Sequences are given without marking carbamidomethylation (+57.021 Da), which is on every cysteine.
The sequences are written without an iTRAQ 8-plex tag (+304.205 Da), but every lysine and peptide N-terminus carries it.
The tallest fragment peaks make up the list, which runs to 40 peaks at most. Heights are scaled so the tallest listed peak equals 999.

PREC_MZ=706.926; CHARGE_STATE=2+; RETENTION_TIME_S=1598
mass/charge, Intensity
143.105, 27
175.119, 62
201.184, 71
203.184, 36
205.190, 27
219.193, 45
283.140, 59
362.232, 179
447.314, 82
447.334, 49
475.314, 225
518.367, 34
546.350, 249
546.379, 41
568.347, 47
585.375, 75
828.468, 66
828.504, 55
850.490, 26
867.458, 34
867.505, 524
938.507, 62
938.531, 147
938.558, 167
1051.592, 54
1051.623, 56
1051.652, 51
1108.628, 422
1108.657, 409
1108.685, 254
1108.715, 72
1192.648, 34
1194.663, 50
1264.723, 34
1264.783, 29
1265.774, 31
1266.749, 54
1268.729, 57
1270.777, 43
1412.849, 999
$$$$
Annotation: 175.119 [y1], 283.140 [internal-PGQ], 362.232 [b1], 475.314 [b2], 518.367 [a3], 546.350 [b3], 568.347 [y5-17], 585.375 [y5], 828.504 [b6], 850.490 [y8-17], 867.505 [y8], 938.531 [y9], 1051.623 [y10], 1108.628 [b9-17], 1412.849 [p]
Ranked matches:
* GLAPGQPVTLR [99%]
Mods: only the fixed ones
Calculated mass: 1411.8454 Da
Share of listed intensity explained: 63%
Bonds covered: 5 of 10
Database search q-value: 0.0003
Source protein: Acyl-CoA thioesterase 2 (LOC101092274, A0ABI8A1C5)
Residues: 63-73
Neutral mass: 1411.837 Da
Order not shown by the fragments: P4-Q6, P7-L10

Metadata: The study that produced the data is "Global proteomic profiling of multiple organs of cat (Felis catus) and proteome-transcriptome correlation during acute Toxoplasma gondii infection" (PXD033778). Organism(s): Felis catus. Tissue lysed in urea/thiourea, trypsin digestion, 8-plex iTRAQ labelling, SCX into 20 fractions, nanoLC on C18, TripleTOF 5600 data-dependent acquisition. Conditions of this sample: time: 7 days post-infection. Enzyme used for proteolysis: trypsin. The mass spectrometer used for acquisition was TripleTOF 5600.